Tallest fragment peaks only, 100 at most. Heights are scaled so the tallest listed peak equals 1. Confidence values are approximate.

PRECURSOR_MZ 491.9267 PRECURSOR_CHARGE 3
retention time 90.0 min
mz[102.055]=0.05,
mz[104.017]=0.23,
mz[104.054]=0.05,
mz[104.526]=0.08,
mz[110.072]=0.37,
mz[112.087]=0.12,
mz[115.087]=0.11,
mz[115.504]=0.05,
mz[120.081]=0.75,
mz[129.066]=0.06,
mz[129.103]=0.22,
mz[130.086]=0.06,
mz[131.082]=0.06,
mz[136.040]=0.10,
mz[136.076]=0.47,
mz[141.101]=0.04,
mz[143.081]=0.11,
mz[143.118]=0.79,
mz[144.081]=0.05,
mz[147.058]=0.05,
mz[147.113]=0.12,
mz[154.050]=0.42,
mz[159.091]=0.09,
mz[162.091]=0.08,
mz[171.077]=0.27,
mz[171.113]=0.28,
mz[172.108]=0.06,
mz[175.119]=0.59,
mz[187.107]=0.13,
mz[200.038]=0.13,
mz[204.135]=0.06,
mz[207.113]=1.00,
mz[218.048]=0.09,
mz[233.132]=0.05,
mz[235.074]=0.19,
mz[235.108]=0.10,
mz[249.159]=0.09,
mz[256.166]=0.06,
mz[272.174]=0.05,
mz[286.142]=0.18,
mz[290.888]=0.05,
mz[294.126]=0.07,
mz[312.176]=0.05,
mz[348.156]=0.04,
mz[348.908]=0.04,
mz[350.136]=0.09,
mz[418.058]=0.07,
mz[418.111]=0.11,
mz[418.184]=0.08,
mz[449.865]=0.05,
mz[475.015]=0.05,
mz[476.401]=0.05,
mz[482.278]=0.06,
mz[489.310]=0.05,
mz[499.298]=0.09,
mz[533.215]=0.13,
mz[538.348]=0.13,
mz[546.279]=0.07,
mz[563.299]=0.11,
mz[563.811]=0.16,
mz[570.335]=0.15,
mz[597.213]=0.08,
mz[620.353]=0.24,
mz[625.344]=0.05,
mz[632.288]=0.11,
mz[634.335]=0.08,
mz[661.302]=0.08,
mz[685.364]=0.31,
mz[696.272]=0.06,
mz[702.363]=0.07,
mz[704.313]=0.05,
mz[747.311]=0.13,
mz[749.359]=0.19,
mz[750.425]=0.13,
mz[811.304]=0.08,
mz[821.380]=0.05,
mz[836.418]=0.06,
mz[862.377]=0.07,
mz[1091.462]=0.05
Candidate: SM[Oxidation]LYGRPDLLHR [0.99]
Chemical formula: C64H104N20O18S
Share of listed intensity explained: 28%
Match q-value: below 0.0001
Protein's organism: Bordetella bronchiseptica
Precursor neutral mass: 1472.758 Da
Peaks accounted for: y1 = 175.119, immonium Y = 136.076, immonium H = 110.072, y11-NH3++ = 685.364, b2-CH4SO = 171.077, y10++ = 620.353, b2 = 235.074, y9++ = 563.811, y6 = 750.425, y4 = 538.348, immonium R-NH3 = 112.087, y8++ = 482.278, y2 = 312.176, immonium M = 104.054, b3 = 348.156

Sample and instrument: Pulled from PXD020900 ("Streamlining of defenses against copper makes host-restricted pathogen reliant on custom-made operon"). The sample comes from Bordetella bronchiseptica. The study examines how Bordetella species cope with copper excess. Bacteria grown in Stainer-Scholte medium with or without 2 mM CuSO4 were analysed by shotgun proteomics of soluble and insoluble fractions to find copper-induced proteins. The sample: material: cells; medium: Stainer-Scholte medium. The digestion used trypsin. Acquisition instrument: Q Exactive.